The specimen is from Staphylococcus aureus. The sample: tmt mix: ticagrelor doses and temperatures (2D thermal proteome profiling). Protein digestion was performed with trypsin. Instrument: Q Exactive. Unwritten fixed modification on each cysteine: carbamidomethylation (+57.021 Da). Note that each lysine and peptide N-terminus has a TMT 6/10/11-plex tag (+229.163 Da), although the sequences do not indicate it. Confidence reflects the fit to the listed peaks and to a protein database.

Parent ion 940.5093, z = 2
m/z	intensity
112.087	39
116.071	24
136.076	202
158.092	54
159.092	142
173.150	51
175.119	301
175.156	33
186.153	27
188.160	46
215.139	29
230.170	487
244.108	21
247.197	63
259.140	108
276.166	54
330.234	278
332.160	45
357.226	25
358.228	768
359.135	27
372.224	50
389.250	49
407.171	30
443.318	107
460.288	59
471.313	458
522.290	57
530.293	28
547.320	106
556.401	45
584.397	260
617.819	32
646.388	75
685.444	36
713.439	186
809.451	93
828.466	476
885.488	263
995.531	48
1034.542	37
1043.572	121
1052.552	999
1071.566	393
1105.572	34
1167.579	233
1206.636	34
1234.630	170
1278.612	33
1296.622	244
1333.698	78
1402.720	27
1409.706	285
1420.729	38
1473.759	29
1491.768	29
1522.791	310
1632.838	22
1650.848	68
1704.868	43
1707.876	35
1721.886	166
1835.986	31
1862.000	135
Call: QLLEDGWYVSALTR (secure, 99%)
Elemental formula: C83[13C]4H135N20[15N]O25
Order not fixed by the main ion series: none
Ions assigned: 175.119 (y1); 276.166 (y2); 389.250 (y3); 460.288 (y4); 547.320 (y5); 646.388 (y6); 809.451 (y7); 995.531 (y8); 1052.552 (y9); 1167.579 (y10); 1296.622 (y11); 1409.706 (y12); 1522.791 (y13); 358.228 (b1); 471.313 (b2); 584.397 (b3); 713.439 (b4); 828.466 (b5); 885.488 (b6); 1071.566 (b7); 1234.630 (b8); 1333.698 (b9); 1420.729 (b10); 1491.768 (b11); 158.092 (y1-NH3); 259.140 (y2-NH3); 372.224 (y3-NH3); 530.293 (y5-NH3); 1034.542 (y9-H2O); 1278.612 (y11-H2O); 1402.720 (b10-H2O); 1473.759 (b11-H2O); 330.234 (a1); 443.318 (a2); 556.401 (a3); 685.444 (a4); 1043.572 (a7); 1206.636 (a8); 215.139 (int. LT); 244.108 (int. GW); 359.135 (int. DGW); 407.171 (int. GWY); 112.087 (immonium R-NH3); 136.076 (immonium Y); 159.092 (immonium W); 230.170 (tag ion)